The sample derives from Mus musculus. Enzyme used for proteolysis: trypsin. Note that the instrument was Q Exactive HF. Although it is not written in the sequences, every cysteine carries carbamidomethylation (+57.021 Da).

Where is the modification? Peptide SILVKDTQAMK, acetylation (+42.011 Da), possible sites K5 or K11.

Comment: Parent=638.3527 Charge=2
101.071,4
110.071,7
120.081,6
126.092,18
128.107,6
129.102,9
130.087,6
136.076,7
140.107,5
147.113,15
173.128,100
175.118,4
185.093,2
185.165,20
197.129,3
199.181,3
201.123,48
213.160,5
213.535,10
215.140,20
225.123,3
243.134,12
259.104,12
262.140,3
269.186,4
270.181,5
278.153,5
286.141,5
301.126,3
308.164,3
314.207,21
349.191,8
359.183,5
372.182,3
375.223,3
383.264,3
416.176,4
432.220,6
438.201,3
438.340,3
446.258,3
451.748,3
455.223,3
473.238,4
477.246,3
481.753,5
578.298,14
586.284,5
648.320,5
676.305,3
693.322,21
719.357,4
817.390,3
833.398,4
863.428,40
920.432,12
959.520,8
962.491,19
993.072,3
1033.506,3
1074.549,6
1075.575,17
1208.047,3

The ions y1 at 147.113, y5 at 578.298 and y6 at 693.322 fit K5 and not K11. It sits on K5: SILVK(+42.01)DTQAMK.

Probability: 99%
Peak assignments:
y1	147.113
y2	278.153
y3	349.191
y4	477.246
y5	578.298
y6	693.322
y7	863.428
y7^2	432.220
y8	962.491
y8^2	481.753
y9	1075.575
b2	201.123
b3	314.207
y1-H2O	129.102
y1-NH3	130.087
y6-NH3	676.305
y8-NH3^2	473.238
a2	173.128
internal-LV-CO	185.165
internal-LV	213.160
internal-VK(+42.01)	270.181
internal-K(+42.01)D	286.141
internal-LVK(+42.01)	383.264
internal-DTQA	416.176
imm(Q)	101.071
imm(K(ac)-NH3)	126.092